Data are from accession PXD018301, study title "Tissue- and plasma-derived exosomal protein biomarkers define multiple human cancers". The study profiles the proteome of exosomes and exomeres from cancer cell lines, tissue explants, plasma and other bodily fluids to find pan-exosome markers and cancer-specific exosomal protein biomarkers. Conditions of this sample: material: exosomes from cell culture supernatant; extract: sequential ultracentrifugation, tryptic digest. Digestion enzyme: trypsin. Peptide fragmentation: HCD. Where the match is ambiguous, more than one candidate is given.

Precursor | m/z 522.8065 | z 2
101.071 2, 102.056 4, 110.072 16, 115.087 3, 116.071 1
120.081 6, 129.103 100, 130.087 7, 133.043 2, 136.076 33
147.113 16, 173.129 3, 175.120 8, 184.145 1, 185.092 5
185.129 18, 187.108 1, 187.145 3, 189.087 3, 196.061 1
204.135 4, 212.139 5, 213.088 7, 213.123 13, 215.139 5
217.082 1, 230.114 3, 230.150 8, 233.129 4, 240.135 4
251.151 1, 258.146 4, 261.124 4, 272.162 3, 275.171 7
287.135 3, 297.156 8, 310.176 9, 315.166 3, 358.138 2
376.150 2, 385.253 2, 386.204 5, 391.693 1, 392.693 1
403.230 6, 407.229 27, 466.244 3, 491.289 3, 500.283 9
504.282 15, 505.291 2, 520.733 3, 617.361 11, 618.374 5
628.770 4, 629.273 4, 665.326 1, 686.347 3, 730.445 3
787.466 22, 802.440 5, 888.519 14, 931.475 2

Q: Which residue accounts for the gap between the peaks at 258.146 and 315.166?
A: Measured gap 57.020 versus residue mass 57.021: a match to glycine (G).

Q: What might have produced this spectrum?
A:
#1 [Carbamidomethyl]-VTGIITQGAK [high, 85%]

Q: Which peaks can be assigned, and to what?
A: 147.113 [y1]; 275.171 [y3]; 403.230 [y4]; 504.282 [y5]; 617.361 [y6]; 730.445 [y7]; 787.466 [y8]; 888.519 [y9]; 258.146 [b2]; 315.166 [b3]; 130.087 [y1-NH3]; 386.204 [y4-NH3]; 240.135 [b2-H2O]; 297.156 [b3-H2O]; 129.103 [a1]; 230.150 [a2]; 187.145 [int. IT-CO]; 215.139 [int. IT]; 230.114 [int. TQ]; 272.162 [int. TGI]; 287.135 [int. TQG]; 101.071 [immonium Q]

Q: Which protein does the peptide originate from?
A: EGF-like repeat and discoidin I-like domain-containing protein 3 (EDIL3, O43854, Homo sapiens), residues 388 to 397 (shared; other genes: 1).